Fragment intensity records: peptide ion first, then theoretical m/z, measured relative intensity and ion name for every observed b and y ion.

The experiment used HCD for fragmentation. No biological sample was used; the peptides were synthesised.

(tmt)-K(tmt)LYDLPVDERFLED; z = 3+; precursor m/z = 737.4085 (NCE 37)
294.218|8% "b1 2+"
350.760|8% "b2 2+"
432.291|6% "b3 2+"
489.805|100% "b4 2+"
546.347|14% "b5 2+"
587.428|2% "b1"
594.873|4% "b6 2+"
644.407|4% "b7 2+"
679.341|3% "y5"
701.921|13% "b8 2+"
766.442|2% "b9 2+"
808.384|19% "y6"
923.411|3% "y7"
978.602|5% "b4"
1022.479|2% "y8"
1091.687|2% "b5"
1119.532|8% "y9"
1232.616|6% "y10"
1347.643|1% "y11"

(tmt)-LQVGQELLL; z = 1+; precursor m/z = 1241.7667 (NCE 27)
343.254|12% "b1"
471.313|31% "b2"
570.381|46% "b3"
627.403|14% "b4"
755.461|26% "b5"
771.461|2% "y7"
884.504|57% "b6"
899.520|7% "y8"
997.588|80% "b7"
1110.672|100% "b8"

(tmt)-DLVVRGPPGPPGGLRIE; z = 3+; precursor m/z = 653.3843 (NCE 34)
148.060|20% "y1"
261.145|16% "y2"
345.197|71% "b1"
406.763|70% "b5 2+"
419.743|41% "y8 2+"
435.274|39% "b6 2+"
458.281|37% "b2"
483.800|16% "b7 2+"
545.306|57% "y11 2+"
557.350|100% "b3"
560.837|84% "b9 2+"
573.817|16% "y12 2+"
609.364|32% "b10 2+"
656.418|37% "b4"
686.401|30% "b12 2+"
701.402|16% "y14 2+"
714.912|95% "b13 2+"
741.425|45% "y7"
750.936|20% "y15 2+"
771.454|61% "b14 2+"
807.478|77% "y16 2+"
838.478|48% "y8"
895.500|43% "y9"
992.552|63% "y10"
1089.605|25% "y11"
1146.627|37% "y12"

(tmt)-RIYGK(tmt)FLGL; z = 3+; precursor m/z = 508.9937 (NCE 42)
132.102|88% "y1"
189.123|100% "y2"
193.639|67% "b1 2+"
250.181|4% "b2 2+"
302.207|8% "y3"
331.713|8% "b3 2+"
360.224|13% "b4 2+"
386.271|39% "b1"
449.276|4% "y4"
499.355|6% "b2"
538.853|57% "b5 2+"
612.387|57% "b6 2+"
662.419|11% "b3"
668.929|7% "b7 2+"
697.440|20% "b8 2+"
719.440|55% "b4"
863.555|13% "y6"
1026.619|14% "y7"
1139.703|7% "y8"